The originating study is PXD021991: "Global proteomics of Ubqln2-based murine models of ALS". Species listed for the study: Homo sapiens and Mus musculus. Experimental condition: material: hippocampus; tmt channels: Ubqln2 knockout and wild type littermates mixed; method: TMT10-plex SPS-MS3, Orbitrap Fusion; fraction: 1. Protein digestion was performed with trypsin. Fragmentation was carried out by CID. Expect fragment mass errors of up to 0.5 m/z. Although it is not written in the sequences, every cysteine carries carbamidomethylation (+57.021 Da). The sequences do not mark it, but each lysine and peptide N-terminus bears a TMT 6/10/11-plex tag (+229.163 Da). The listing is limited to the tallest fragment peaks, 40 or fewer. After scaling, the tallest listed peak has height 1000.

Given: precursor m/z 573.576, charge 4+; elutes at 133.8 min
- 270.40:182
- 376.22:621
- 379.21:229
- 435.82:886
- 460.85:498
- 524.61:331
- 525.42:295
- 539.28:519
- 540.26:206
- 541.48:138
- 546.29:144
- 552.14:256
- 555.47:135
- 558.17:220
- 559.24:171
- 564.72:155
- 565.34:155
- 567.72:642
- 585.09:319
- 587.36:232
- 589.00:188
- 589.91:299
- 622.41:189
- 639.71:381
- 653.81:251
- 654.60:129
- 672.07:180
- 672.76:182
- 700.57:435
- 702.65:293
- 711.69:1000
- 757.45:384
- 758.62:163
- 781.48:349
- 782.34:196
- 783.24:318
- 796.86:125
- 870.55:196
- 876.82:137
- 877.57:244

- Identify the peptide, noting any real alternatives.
  MILIGIDEEQGPQVYK, 99%

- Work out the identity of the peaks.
  y1 = 376.22 | y2 = 539.28 | y6 2+ = 460.85 | y9 2+ = 653.81 | y10 2+ = 711.69 | y12 2+ = 796.86 | b3 = 587.36 | b4 = 700.57 | b5 = 757.45 | b6 = 870.55 | b9 2+ = 622.41 | b14 2+ = 876.82 | y2 13C = 540.26 | b5 13C = 758.62

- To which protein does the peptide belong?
  Proteasome subunit alpha type-6 (PSMA6, P60900, Homo sapiens), residues 138 to 153 (other genes whose proteins hold it: 1).